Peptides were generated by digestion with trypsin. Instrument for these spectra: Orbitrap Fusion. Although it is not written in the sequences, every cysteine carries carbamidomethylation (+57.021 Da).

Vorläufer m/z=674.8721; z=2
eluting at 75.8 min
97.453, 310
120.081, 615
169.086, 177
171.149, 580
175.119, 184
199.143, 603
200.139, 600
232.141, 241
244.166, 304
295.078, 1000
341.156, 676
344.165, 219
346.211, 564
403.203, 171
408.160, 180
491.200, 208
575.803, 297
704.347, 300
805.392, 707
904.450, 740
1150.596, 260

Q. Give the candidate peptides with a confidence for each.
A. VVFVVTHSGFTR
Estimated confidence: 0.99
Other possibilities: n/a

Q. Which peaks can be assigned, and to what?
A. 120.08 is immonium F; 171.15 is a2; 175.12 is y1; 199.14 is b2; 344.17 is y6-NH3++; 346.21 is b3; 403.20 is y7++; 575.80 is y10++; 704.35 is y6; 805.39 is y7; 904.45 is y8; 1150.60 is y10

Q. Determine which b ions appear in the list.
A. b2 and b3.